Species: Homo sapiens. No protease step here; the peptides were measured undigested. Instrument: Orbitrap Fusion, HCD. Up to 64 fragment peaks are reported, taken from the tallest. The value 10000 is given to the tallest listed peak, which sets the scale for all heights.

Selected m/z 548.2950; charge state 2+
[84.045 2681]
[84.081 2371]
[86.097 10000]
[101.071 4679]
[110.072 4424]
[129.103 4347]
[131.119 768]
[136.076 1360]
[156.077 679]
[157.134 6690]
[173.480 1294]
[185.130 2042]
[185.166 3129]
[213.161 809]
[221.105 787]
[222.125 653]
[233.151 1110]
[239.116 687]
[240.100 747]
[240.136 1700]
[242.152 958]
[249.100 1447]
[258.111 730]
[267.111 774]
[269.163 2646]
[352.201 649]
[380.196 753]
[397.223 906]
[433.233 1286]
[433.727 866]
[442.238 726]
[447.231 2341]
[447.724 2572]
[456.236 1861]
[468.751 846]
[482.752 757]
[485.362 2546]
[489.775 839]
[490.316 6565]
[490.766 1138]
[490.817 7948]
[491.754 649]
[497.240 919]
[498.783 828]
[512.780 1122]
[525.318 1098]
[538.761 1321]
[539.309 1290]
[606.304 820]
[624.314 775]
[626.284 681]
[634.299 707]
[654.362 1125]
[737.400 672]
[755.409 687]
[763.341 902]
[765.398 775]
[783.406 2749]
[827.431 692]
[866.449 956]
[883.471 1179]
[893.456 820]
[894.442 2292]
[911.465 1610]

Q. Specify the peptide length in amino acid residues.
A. Peptide length = 9 residues.

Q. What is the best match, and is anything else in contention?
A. ALQEEKQHL (98%)

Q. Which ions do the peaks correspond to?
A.
86.097 → L/I immonium
157.134 → a(2)
101.071 → Q immonium
110.072 → H immonium
783.406 → y(6)
84.045 → E-H2O immonium
269.163 → y(2)
447.724 → y(7)-NH3 2+
84.081 → K-NH3 immonium
447.231 → y(7)-H2O 2+
894.442 → y(7)-NH3
185.130 → b(2)
456.236 → y(7) 2+
911.465 → y(7)
654.362 → y(5)
512.780 → y(8) 2+
525.318 → y(4)
242.152 → internal LQ
397.223 → y(3)
893.456 → y(7)-H2O
765.398 → y(6)-H2O
482.752 → b(8) 2+
380.196 → y(3)-NH3
240.100 → internal QE-H2O
258.111 → internal QE
442.238 → b(4)
827.431 → b(7)

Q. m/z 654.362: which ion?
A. m/z 654.362 is y(5): the last 5 residues (EKQHL), charge 1+.

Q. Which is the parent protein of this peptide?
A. E3 ubiquitin-protein ligase UBR2 (UBR2, Q8IWV8), residues 931 to 939.

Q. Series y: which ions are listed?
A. y2, y3, y4, y5, y6, y7 and y8.